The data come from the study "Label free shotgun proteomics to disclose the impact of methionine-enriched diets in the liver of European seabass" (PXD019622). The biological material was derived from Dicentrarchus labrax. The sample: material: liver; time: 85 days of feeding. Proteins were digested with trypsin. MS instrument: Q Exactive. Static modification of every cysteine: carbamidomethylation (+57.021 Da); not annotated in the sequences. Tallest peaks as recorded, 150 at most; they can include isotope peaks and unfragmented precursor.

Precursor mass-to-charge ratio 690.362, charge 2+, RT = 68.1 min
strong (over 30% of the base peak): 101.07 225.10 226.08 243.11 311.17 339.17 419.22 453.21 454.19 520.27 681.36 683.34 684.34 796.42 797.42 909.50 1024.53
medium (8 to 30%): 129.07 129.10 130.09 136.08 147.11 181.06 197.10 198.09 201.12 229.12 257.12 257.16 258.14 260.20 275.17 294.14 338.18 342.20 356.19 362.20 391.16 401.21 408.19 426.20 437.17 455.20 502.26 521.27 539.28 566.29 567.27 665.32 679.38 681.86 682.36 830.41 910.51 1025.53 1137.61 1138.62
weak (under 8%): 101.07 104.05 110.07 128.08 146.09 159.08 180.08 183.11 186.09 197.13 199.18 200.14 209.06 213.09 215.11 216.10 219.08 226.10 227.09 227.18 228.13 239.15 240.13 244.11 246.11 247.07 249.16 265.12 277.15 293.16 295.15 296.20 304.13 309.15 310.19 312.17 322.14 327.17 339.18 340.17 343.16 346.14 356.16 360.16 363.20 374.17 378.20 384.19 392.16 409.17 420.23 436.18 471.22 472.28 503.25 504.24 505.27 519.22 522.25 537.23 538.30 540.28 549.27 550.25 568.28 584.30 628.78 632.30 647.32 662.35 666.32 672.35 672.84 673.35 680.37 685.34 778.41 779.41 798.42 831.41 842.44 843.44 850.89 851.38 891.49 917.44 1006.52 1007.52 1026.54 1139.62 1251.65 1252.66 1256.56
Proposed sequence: QNIDILYTGSQK - almost certain
Monoisotopic mass: 1378.7092 Da | Stretches of unproven order: none
Assigned peaks: 147.11: y1 | 275.17: y2 | 362.20: y3 | 419.22: y4 | 520.27: y5 | 683.34: y6 | 796.42: y7 | 909.50: y8 | 1024.53: y9 | 1137.61: y10 | 1251.65: y11 | 243.11: b2 | 356.19: b3 | 471.22: b4 | 584.30: b5 | 129.10: y1-H2O | 130.09: y1-NH3 | 257.16: y2-H2O | 258.14: y2-NH3 | 401.21: y4-H2O | 502.26: y5-H2O | 503.25: y5-NH3 | 665.32: y6-H2O | 778.41: y7-H2O | 891.49: y8-H2O | 1006.52: y9-H2O | 225.10: b2-H2O | 226.08: b2-NH3 | 338.18: b3-H2O | 339.17: b3-NH3 | 453.21: b4-H2O | 454.19: b4-NH3 | 566.29: b5-H2O | 567.27: b5-NH3 | 679.38: b6-H2O | 842.44: b7-H2O | 101.07: a1 | 215.11: a2 | 681.36: precursor-H2O²⁺ | 159.08: internal TG | 198.09: internal SQ-H2O | 199.18: internal IL-CO | 200.14: internal NI-CO | 201.12: internal ID-CO | 216.10: internal SQ | 227.18: internal IL | 228.13: internal NI | 229.12: internal ID | 246.11: internal TGS | 249.16: internal LY-CO | 265.12: internal YT | 277.15: internal LY | 304.13: internal YTG-H2O | 322.14: internal YTG | 342.20: internal IDI | 343.16: internal NID | 374.17: internal TGSQ | 378.20: internal LYT | 409.17: internal YTGS | 505.27: internal DILY | 136.08: immonium Y | 226.10: b2-H2O 13C | 227.09: b2-NH3 13C | 244.11: b2 13C | 339.18: b3-H2O 13C | 340.17: b3-NH3 13C | 363.20: y3 13C | 420.23: y4 13C | 455.20: b4-NH3 13C | 521.27: y5 13C | 568.28: b5-NH3 13C | 680.37: b6-H2O 13C | 681.86: precursor-H2O²⁺ 13C | 682.36: precursor-H2O²⁺ 13C2 | 684.34: y6 13C | 685.34: y6 13C2 | 779.41: y7-H2O 13C | 797.42: y7 13C | 798.42: y7 13C2 | 843.44: b7-H2O 13C | 910.51: y8 13C | 1007.52: y9-H2O 13C | 1025.53: y9 13C | 1026.54: y9 13C2 | 1138.62: y10 13C | 1139.62: y10 13C2 | 1252.66: y11 13C
Probably mixed in: AGQIDMVVSDHSPCTPDLK/3 at m/z 690.66, with 129.07: b2 | 257.12: b3 | 260.20: y2 | 472.28: y4 | 830.41: y7 | 917.44: y8 | 1256.56: y11